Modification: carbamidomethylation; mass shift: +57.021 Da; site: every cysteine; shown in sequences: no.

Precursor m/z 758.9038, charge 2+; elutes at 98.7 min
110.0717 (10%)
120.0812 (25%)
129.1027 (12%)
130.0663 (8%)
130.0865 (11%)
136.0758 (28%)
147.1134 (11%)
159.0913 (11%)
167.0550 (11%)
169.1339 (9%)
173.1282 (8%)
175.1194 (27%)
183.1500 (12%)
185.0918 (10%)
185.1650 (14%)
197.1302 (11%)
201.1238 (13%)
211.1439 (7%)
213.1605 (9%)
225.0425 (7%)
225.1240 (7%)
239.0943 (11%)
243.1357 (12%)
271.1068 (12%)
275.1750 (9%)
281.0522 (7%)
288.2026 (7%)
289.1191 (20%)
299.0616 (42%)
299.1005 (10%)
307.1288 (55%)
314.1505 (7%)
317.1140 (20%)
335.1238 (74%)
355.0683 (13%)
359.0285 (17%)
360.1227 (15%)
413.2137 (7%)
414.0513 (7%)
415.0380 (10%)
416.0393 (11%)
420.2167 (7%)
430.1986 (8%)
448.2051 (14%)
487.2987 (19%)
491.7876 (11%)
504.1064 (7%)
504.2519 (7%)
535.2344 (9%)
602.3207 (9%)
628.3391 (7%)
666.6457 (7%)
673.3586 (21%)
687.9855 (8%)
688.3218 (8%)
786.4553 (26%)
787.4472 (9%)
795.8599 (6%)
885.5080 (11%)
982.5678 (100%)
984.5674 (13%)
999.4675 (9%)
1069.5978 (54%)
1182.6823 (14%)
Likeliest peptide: [+42.0106]-EYLSPVLADLAQR [75%]
Observed mass: 1515.793 Da
Assignments: 175.12: y1, 487.30: y4, 602.32: y5, 673.36: y6, 786.46: y7, 885.51: y8, 982.57: y9, 491.79: y9++, 1069.60: y10, 1182.68: y11, 335.12: b2, 448.21: b3, 535.23: b4, 317.11: b2-H2O, 430.20: b3-H2O, 307.13: a2, 420.22: a3, 169.13: int(PV-CO), 173.13: int(LS-CO), 185.09: int(SP), 185.17: int(VL-CO), 197.13: int(PV), 201.12: int(LS), 213.16: int(VL), 136.08: imm Y

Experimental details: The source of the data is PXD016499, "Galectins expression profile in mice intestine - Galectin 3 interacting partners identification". This sample is of Mus musculus origin. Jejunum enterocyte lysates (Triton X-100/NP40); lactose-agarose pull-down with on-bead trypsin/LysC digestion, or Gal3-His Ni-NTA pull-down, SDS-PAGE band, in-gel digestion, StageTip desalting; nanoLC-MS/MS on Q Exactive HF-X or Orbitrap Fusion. Experimental condition: strain: C57BL/6; material: jejunum enterocytes. Digestion protease: trypsin. Fragmented using HCD.